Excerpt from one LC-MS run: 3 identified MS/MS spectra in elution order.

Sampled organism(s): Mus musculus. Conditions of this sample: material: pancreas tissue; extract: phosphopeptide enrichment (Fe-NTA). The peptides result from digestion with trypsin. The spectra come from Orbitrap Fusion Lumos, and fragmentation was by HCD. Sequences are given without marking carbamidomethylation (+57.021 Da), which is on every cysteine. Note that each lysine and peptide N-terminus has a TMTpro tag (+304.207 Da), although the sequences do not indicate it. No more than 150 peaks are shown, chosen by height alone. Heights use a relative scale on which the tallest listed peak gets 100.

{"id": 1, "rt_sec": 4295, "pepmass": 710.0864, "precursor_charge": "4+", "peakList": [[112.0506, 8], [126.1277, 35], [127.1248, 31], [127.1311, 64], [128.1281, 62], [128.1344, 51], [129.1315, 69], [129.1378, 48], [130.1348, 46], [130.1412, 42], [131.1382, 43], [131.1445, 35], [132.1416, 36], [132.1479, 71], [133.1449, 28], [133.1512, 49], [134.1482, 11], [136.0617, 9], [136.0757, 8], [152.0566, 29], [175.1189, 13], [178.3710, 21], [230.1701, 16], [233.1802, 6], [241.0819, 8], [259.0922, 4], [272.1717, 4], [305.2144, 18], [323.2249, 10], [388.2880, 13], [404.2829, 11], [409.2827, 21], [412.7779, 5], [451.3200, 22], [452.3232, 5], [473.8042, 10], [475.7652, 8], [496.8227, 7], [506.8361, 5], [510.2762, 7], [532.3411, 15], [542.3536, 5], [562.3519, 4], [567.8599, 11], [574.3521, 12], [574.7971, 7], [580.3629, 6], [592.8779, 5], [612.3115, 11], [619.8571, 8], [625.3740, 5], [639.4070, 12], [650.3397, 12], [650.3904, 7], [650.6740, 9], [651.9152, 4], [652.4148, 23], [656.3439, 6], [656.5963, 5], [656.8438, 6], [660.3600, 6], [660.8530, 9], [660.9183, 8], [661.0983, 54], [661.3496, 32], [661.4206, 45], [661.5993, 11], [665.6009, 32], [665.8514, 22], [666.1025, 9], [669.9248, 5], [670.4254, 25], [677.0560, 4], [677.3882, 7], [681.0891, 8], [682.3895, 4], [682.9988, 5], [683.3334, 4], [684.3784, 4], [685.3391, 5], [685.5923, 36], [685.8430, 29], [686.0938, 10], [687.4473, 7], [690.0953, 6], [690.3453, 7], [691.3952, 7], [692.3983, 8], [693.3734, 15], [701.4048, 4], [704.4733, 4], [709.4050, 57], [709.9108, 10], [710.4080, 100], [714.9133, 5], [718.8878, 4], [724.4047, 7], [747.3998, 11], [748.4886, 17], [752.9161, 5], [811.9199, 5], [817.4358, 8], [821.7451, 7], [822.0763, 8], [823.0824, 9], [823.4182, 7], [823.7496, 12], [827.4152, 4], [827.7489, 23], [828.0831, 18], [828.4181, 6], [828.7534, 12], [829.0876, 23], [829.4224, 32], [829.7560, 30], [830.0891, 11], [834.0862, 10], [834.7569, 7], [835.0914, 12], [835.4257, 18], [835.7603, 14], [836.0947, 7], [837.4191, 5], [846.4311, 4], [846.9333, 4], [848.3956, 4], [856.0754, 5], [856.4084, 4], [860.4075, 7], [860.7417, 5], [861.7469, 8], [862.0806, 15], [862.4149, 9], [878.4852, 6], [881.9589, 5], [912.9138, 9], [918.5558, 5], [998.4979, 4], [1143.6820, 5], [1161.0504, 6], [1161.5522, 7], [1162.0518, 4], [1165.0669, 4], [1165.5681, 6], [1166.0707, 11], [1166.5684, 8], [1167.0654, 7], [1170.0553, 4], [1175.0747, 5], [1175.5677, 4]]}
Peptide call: TASETRS[+79.9663]EGS[+79.9663]EYEEIPKR, 0.95
Calculated monoisotopic mass: 2836.3178 Da
Precursor mass error: -0.5 ppm
Taxon: Mus musculus
Order not shown by the fragments: T1-E4, T5-R6, S7-S10, Y12-E13, P16-K17
Ion assignments:
* 126.1277 = reporter
* 127.1248 = reporter
* 127.1311 = reporter
* 128.1281 = reporter
* 128.1344 = reporter
* 129.1315 = reporter
* 129.1378 = reporter
* 130.1348 = reporter
* 130.1412 = reporter
* 131.1382 = reporter
* 131.1445 = reporter
* 132.1416 = reporter
* 132.1479 = reporter
* 133.1449 = reporter
* 133.1512 = reporter
* 134.1482 = reporter
* 136.0757 = imm. Y
* 175.1189 = y1
* 305.2144 = cleaved tag
* 409.2827 = y4²⁺
* 473.8042 = y5²⁺
* 475.7652 = b6²⁺
* 510.2762 = b7-H3PO4²⁺
* 574.7971 = b8-H3PO4²⁺
* 619.8571 = y7²⁺
* 684.3784 = y8²⁺
* 685.5923 = p-H3PO4⁴⁺
* 685.8430 = p-H3PO4⁴⁺ M+1
* 686.0938 = p-H3PO4⁴⁺ M+2
* 687.4473 = y3-NH3
* 693.3734 = b4
* 704.4733 = y3
* 718.8878 = y9-H3PO4²⁺
* 747.3998 = y10-H3PO4²⁺
* 811.9199 = y11-H3PO4²⁺

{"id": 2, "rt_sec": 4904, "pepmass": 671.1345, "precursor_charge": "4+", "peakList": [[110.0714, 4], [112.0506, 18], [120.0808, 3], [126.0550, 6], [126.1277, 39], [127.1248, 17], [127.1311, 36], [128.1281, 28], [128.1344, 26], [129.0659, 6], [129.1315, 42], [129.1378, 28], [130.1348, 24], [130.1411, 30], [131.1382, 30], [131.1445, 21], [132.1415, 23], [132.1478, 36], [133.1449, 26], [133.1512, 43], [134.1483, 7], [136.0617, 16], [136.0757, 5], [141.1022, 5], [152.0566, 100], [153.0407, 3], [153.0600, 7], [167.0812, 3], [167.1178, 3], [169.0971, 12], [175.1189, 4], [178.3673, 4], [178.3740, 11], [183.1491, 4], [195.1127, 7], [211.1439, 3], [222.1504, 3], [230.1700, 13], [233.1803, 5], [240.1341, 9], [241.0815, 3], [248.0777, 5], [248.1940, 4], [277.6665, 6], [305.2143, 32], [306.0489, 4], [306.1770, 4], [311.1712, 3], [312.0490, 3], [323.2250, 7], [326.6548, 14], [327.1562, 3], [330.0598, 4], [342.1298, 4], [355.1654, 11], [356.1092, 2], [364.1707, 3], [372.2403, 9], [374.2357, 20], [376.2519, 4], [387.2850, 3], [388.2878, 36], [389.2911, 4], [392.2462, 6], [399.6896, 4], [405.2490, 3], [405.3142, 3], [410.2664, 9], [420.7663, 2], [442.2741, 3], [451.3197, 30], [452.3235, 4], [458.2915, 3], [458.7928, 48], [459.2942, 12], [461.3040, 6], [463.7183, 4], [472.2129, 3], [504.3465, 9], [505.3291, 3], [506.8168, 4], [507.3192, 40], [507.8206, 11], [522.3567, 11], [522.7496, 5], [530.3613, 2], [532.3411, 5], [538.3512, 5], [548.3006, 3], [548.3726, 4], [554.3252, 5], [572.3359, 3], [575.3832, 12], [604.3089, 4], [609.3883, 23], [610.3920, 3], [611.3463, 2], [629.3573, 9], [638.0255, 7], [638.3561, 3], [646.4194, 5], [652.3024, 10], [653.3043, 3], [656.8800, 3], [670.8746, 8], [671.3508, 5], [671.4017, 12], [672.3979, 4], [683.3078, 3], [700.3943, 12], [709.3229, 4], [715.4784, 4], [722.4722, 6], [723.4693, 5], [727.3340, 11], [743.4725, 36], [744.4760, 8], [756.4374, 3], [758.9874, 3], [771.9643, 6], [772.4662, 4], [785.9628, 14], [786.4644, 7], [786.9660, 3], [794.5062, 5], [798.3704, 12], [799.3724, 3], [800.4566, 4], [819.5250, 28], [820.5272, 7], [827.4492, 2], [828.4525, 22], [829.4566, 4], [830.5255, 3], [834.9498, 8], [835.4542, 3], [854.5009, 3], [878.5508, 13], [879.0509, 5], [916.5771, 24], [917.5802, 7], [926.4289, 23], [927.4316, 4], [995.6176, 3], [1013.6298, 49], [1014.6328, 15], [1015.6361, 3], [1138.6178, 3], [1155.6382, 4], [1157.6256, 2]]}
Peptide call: S[+79.9663]PTGAQPAAAKPPPLSAK, 0.98
Calculated monoisotopic mass: 2680.5135 Da
Precursor mass error: -1.7 ppm
Taxon: Mus musculus
Order not shown by the fragments: P2-G4, P7-A8, A10-K11
Ion assignments:
* 126.1277 = reporter
* 127.1248 = reporter
* 127.1311 = reporter
* 128.1281 = reporter
* 128.1344 = reporter
* 129.0659 = internal GA
* 129.1315 = reporter
* 129.1378 = reporter
* 130.1348 = reporter
* 130.1411 = reporter
* 131.1382 = reporter
* 131.1445 = reporter
* 132.1415 = reporter
* 132.1478 = reporter
* 133.1449 = reporter
* 133.1512 = reporter
* 134.1483 = reporter
* 141.1022 = internal PA-CO
* 167.1178 = internal PP-CO
* 169.0971 = internal PA
* 183.1491 = internal PL-CO
* 195.1127 = internal PP
* 211.1439 = internal PL
* 240.1341 = internal PAA
* 305.2143 = cleaved tag
* 311.1712 = internal PAAA
* 405.2490 = internal PPPL
* 410.2664 = y5²⁺
* 451.3197 = y1
* 452.3235 = y1 M+1
* 458.7928 = y6²⁺
* 459.2942 = y6²⁺ M+1
* 472.2129 = b1
* 504.3465 = y2-H2O
* 505.3291 = y2-NH3
* 507.3192 = y7²⁺
* 507.8206 = y7²⁺ M+1
* 522.3567 = y2
* 530.3613 = internal KP
* 572.3359 = b3-H3PO4
* 575.3832 = internal AAK
* 609.3883 = y3
* 610.3920 = y3 M+1
* 629.3573 = b4-H3PO4
* 646.4194 = internal AAAK
* 652.3024 = b3-H2O
* 653.3043 = b3-H2O M+1
* 700.3943 = b5-H3PO4
* 709.3229 = b4-H2O
* 722.4722 = y4
* 723.4693 = y4 M+1
* 727.3340 = b4
* 743.4725 = internal PAAAK
* 744.4760 = internal PAAAK M+1
* 758.9874 = y9²⁺
* 785.9628 = b11-H3PO4²⁺
* 786.4644 = b11-H3PO4²⁺ M+1
* 786.9660 = b11-H3PO4²⁺ M+2
* 794.5062 = y10²⁺
* 798.3704 = b5
* 799.3724 = b5 M+1
* 819.5250 = y5
* 820.5272 = y5 M+1
* 828.4525 = b6-H3PO4
* 829.4566 = b6-H3PO4 M+1
* 834.9498 = b11²⁺
* 835.4542 = b11²⁺ M+1
* 878.5508 = y12²⁺
* 879.0509 = y12²⁺ M+1
* 916.5771 = y6
* 917.5802 = y6 M+1
* 926.4289 = b6
* 927.4316 = b6 M+1
* 995.6176 = y7-H2O
* 1013.6298 = y7
* 1014.6328 = y7 M+1
* 1015.6361 = y7 M+2
* 1138.6178 = b10-H3PO4

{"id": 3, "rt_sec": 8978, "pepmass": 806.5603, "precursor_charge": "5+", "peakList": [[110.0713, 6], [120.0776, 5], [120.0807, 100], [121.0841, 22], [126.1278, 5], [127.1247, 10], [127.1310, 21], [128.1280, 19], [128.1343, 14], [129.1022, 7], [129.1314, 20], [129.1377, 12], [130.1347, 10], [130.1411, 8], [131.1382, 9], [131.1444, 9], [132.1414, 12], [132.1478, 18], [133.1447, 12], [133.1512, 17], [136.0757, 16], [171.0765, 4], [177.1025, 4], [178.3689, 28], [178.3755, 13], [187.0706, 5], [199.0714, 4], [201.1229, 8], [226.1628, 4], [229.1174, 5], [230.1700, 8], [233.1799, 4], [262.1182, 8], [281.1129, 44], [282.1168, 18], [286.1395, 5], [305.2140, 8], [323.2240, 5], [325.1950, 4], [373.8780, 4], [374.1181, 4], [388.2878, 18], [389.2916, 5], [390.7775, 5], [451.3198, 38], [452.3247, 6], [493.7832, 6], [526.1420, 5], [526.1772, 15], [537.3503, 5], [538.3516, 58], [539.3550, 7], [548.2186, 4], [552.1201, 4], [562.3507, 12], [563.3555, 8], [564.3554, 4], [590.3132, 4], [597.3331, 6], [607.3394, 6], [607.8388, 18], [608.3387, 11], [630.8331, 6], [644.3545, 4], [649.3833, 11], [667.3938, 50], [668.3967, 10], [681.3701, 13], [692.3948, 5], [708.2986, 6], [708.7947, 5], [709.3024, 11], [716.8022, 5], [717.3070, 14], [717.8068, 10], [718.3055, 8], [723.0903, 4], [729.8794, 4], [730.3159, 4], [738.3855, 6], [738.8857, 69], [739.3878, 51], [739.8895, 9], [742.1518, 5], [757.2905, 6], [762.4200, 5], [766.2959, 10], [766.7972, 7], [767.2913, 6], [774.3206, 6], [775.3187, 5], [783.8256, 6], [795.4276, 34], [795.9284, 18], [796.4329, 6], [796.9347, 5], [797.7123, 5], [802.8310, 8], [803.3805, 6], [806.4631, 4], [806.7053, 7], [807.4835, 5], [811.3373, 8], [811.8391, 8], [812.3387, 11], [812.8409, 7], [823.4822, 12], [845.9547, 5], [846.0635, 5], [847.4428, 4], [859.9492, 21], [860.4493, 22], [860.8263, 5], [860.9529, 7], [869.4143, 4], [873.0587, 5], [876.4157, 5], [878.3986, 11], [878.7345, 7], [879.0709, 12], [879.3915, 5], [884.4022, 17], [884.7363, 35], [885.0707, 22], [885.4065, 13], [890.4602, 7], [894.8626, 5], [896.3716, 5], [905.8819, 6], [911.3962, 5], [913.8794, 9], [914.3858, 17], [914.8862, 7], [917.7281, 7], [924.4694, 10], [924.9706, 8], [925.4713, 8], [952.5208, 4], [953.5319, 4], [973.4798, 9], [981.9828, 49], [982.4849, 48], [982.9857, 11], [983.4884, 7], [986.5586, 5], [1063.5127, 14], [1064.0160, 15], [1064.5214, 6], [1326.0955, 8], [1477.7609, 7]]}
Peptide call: IREPGEVEFDIEEDYT[+79.9663]T[+79.9663]DEDMVEGVESK, 0.85 / IREPGEVEFDIEEDY[+79.9663]TT[+79.9663]DEDMVEGVESK, 0.10 / IREPGEVEFDIEEDY[+79.9663]T[+79.9663]TDEDMVEGVESK, 0.05
Same sequence; the site is what is uncertain.
Calculated monoisotopic mass: 4027.7708 Da
Precursor mass error: -1.4 ppm
Taxon: Mus musculus
Order not shown by the fragments: I1-E6, V7-E8, T16-V22, G24-V25
Ion assignments under the best match:
* 120.0807 = imm. F
* 121.0841 = imm. F M+1
* 126.1278 = reporter
* 127.1247 = reporter
* 127.1310 = reporter
* 128.1280 = reporter
* 128.1343 = reporter
* 129.1314 = reporter
* 129.1377 = reporter
* 130.1347 = reporter
* 130.1411 = reporter
* 131.1382 = reporter
* 131.1444 = reporter
* 132.1414 = reporter
* 132.1478 = reporter
* 133.1447 = reporter
* 133.1512 = reporter
* 136.0757 = imm. Y
* 187.0706 = internal GE
* 201.1229 = internal EV-CO
* 226.1628 = y1²⁺
* 229.1174 = internal EV
* 286.1395 = internal GEV
* 305.2140 = cleaved tag
* 325.1950 = y3-H2O²⁺
* 374.1181 = internal EED
* 451.3198 = y1
* 452.3247 = y1 M+1
* 493.7832 = b6²⁺
* 538.3516 = y2
* 539.3550 = y2 M+1
* 607.8388 = b8²⁺
* 608.3387 = b8²⁺ M+1
* 649.3833 = y3-H2O
* 667.3938 = y3
* 668.3967 = y3 M+1
* 681.3701 = b9²⁺
* 729.8794 = b10-H2O²⁺
* 738.8857 = b10²⁺
* 739.3878 = b10²⁺ M+1
* 739.8895 = b10²⁺ M+2
* 795.4276 = b11²⁺
* 795.9284 = b11²⁺ M+1
* 796.4329 = b11²⁺ M+2
* 796.9347 = b11²⁺ M+3
* 823.4822 = y5
* 859.9492 = b12²⁺
* 860.4493 = b12²⁺ M+1
* 860.9529 = b12²⁺ M+2
* 924.4694 = b13²⁺
* 924.9706 = b13²⁺ M+1
* 925.4713 = b13²⁺ M+2
* 952.5208 = y6
* 953.5319 = y6 M+1
* 981.9828 = b14²⁺
* 982.4849 = b14²⁺ M+1
* 982.9857 = b14²⁺ M+2
* 983.4884 = b14²⁺ M+3
* 986.5586 = b6
* 1063.5127 = b15²⁺
* 1064.0160 = b15²⁺ M+1
* 1064.5214 = b15²⁺ M+2